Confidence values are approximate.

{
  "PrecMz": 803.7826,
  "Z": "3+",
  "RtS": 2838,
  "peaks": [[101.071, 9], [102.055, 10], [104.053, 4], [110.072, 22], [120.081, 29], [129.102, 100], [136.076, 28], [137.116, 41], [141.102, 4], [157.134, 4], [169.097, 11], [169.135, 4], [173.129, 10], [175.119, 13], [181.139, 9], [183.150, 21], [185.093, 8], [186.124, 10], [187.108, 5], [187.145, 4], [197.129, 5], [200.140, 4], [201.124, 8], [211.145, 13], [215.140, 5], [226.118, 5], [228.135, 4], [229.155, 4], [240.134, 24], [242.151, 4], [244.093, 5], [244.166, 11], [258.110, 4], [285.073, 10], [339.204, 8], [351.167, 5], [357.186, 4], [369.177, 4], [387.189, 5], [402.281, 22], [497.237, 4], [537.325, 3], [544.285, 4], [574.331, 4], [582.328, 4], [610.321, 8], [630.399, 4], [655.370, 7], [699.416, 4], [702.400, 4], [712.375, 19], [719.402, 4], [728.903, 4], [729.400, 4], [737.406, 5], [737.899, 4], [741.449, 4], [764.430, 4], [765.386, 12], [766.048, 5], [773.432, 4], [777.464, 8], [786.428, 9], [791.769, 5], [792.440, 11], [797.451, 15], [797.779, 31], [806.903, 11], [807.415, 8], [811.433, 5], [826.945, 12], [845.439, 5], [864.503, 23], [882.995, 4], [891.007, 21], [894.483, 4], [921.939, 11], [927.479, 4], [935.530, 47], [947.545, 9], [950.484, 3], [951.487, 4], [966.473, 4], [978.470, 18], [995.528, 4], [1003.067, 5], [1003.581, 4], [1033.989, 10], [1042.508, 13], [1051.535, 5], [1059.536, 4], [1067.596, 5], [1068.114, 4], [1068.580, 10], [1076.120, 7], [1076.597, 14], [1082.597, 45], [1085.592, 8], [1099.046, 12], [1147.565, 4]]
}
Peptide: EKEQIKTLNNKFASFIDKVR selected as M+1 [highly likely]
Molecular formula: C108H178N30O32; Observed mass: 2408.326 Da (M+1 peak); Residues the ladder does not order: E1-K2, T7-K11, I16-D17, K18-V19
Ions assigned: Imm-Q (101.071); a1 (102.055); Imm-F (120.081); y1 (175.119); b3-H2O(2+) (185.093); b2-H2O (240.134); internal-NNK (357.186); b3-H2O (369.177); b3 (387.189); y3 (402.281); b4-H2O (497.237); b5-H2O (610.321); y5 (630.399); b11-NH3(2+) (655.370); b12-NH3(2+) (728.903); b12-NH3(2+) isotope (729.400); b12(2+) (737.406); y6 (777.464); precursor-H2O(3+) (797.451); precursor-NH3(3+) (797.779); y14(2+) (826.945); y7 (864.503); y15(2+) (891.007); y8 (935.530); y16(2+) (947.545); b17-NH3(2+) (995.528); y17-NH3(2+) (1003.067); y18-NH3(2+) (1067.596); y18(2+) (1076.120); y9 (1082.597)

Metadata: Taxonomy: Homo sapiens. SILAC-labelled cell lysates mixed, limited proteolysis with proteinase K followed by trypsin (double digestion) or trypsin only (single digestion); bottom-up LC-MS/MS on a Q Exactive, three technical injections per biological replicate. Sample conditions: strain: MCF-7; material: cell lysate; method: SILAC, Q Exactive; silac pair: MCF-7 vs MCF-7 control. The fragments were produced by HCD.